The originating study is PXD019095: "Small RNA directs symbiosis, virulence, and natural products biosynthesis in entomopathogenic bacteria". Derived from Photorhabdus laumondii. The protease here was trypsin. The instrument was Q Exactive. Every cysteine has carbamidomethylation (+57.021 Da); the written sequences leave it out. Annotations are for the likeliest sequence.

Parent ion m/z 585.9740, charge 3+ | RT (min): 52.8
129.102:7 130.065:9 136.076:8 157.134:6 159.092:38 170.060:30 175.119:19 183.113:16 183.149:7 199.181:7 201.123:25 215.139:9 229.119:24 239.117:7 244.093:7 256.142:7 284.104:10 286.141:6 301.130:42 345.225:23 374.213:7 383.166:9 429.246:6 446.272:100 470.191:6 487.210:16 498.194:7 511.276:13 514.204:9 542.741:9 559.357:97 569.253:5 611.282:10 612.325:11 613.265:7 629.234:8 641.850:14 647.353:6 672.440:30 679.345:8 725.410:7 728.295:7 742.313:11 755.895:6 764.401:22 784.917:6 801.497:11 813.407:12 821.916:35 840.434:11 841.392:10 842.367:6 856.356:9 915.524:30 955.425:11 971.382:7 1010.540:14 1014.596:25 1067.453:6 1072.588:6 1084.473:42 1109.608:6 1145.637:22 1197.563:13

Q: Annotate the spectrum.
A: 175.119 is y1, 201.123 is a2, 215.139 is IT internal, 229.119 is b2, 239.117 is TH internal, 244.093 is NE internal, 286.141 is b3, 345.225 is y3, 383.166 is GSTH internal, 429.246 is y4-NH3, 446.272 is y4, 542.741 is b10^2+, 559.357 is y5, 611.282 is b6, 641.850 is y11^2+, 672.440 is y6, 742.313 is b7, 755.895 is y14-NH3^2+, 764.401 is y14^2+, 813.407 is y15-NH3^2+, 821.916 is y15^2+, 841.392 is b8, 915.524 is y8, 955.425 is b9, 1014.596 is y9, 1067.453 is b10-NH3, 1084.473 is b10, 1145.637 is y10, 1197.563 is b11

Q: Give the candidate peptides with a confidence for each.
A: LN[Deamidated]GSTHMVNELITGLR
Confidence: 0.99

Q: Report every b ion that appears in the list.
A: b2, b3, b6, b7, b8, b9, b10 and b11.

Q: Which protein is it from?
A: Triosephosphate isomerase (tpiA, Q7MYB3), residues 12 to 27.